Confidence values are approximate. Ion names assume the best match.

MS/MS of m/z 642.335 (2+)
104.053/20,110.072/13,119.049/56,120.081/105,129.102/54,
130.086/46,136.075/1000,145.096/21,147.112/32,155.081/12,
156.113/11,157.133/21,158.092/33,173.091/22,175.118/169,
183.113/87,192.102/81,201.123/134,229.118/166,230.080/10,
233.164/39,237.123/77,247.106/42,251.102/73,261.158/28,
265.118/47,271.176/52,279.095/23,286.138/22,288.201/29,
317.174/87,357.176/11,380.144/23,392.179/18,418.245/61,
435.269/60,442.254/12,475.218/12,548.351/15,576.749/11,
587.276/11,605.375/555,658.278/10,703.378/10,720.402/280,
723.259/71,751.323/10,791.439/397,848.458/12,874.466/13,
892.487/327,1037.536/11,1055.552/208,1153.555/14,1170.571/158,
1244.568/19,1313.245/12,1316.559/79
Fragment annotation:
mz,ion
120.081,Imm-F
136.075,Imm-Y
145.096,int(TA-CO)
155.081,int(TA-H2O)
158.092,y1-NH3
173.091,int(TA)
175.118,y1
201.123,a2
229.118,b2
233.164,int(LF-CO)
237.123,int(YT-CO)
247.106,int(YT-H2O)
251.102,int(DY-CO)
261.158,int(LF)
265.118,int(YT)
271.176,y2-NH3
279.095,int(DY)
286.138,int(DGL)
288.201,y2
357.176,int(ADGL)
380.144,int(DYT)
392.179,b3
418.245,y3-NH3
435.269,y3
475.218,b4-H2O
548.351,y4
605.375,y5
703.378,y6-NH3
720.402,y6
791.439,y7
892.487,y8
1037.536,y9-H2O
1055.552,y9
1153.555,y10-NH3
1170.571,y10
Likeliest peptide: LDYTADGLFLR [0.99]
Modified residues: none; Formula: C59H90N14O18; Intensity explained: 85%; Bonds covered: 10 of 10; Measured neutral mass: 1282.655 Da

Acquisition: Recorded for this sample: material: cell pellet. The protein sample was treated with trypsin for digestion. The mass spectrometer used for acquisition was Q Exactive.